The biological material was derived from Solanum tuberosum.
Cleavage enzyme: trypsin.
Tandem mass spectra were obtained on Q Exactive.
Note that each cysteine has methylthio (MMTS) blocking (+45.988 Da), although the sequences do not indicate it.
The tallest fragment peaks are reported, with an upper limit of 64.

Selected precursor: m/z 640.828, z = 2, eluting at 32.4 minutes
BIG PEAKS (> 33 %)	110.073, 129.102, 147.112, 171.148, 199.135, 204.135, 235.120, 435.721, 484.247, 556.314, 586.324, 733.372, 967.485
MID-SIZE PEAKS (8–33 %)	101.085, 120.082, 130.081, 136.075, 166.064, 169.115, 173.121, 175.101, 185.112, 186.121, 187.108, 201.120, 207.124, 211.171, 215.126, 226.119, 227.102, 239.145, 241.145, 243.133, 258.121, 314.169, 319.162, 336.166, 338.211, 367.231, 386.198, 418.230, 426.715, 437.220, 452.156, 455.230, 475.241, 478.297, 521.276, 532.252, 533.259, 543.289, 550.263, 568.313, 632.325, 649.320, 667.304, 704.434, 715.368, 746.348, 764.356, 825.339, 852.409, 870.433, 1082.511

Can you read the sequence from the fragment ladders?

Precursor at m/z 640.828 and 2+, hence neutral mass 1279.641 Da.

From the C-terminus, the y series, with water plus one proton (19.018) as its origin:
y1 147.112: +128.094 = K
y2 204.135: +57.023 = G
y3 319.162: +115.027 = D
y4 418.230: +99.068 = V
y5 533.259: +115.029 = D
y6 632.325: +99.066 = V
y7 733.372: +101.047 = T
y8 870.433: +137.061 = H
y9 967.485: +97.052 = P
y10 1082.511: +115.026 = D
Going from the last y ion to the whole peptide (MH+): 198.14 = maybe V + V

Together the steps give [gap 198.14]DPHTVDVDGK, with each open stretch written as its mass.

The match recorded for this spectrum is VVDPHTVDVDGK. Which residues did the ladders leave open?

198.14 Da is VV, whose residues add up to 198.137.
The peptide's calculated mass is 1279.641 Da.

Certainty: 99%
Marked peaks:
- imm. H, 110.07
- y1-18, 129.10
- y1, 147.11
- a2, 171.15
- y2-17, 187.11
- y2, 204.14
- PH-28 internal, 207.12
- PH internal, 235.12
- b3, 314.17
- y3, 319.16
- PHT internal, 336.17
- y4, 418.23
- y8-18^2, 426.72
- y8^2, 435.72
- y9-18^2, 475.24
- y9^2, 484.25
- y5, 533.26
- PHTVD internal, 550.26
- y6, 632.33
- y7-18, 715.37
- y7, 733.37
- y8, 870.43
- y9, 967.49
- y10, 1082.51